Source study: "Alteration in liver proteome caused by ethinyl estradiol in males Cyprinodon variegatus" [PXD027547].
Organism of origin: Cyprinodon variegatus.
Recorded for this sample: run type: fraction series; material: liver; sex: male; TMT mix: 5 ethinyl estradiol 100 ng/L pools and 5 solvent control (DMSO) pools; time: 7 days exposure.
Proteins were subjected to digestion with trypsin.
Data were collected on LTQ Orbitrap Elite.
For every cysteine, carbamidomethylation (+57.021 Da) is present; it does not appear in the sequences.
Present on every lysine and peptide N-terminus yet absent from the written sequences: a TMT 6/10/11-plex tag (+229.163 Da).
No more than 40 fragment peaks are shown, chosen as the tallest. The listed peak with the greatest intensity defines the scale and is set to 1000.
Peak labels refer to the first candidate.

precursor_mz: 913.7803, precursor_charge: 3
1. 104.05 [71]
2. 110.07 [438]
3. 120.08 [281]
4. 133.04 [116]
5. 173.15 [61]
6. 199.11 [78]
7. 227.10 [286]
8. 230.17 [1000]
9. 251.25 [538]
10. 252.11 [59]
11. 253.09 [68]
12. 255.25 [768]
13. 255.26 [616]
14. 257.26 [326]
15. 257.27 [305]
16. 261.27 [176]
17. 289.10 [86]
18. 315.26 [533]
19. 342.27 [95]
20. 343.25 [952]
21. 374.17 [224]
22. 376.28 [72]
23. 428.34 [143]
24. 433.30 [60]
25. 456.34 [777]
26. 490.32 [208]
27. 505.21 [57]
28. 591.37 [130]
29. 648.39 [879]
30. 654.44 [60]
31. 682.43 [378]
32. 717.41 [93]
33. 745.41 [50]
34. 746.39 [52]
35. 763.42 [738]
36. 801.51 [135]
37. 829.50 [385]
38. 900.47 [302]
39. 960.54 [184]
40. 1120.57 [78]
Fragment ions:
376.28: y1 +K
433.30: y2 +G
490.32: y3 +G
591.37: y4 +T
648.39: y5 +G
763.42: y6 +N[Deamidated]
900.47: y7 +H
343.25: b1 +I
456.34: b2 +I
682.43: b4 +PE
829.50: b5 +F
960.54: b6 +M
1120.57: b7 +C
745.41: y6-H2O
746.39: y6-NH3
315.26: a1
428.34: a2
654.44: a4
801.51: a5
199.11: PE-CO internal
227.10: PE internal
252.11: NH internal
253.09: HN[Deamidated] internal
289.10: CQ internal
374.17: PEF internal
505.21: PEFM internal
104.05: immonium M
110.07: immonium H
120.08: immonium F
133.04: immonium C(cam)
230.17: tag ion
Best candidate: IIPEFMCQGGDFTNHN[Deamidated]GTGGK
P(correct): 99%
Formula: C113[13C]8H185N29[15N]2O37S2
Mass error: -0.3 ppm
Matched intensity: 75%
Bond coverage: 13 of 20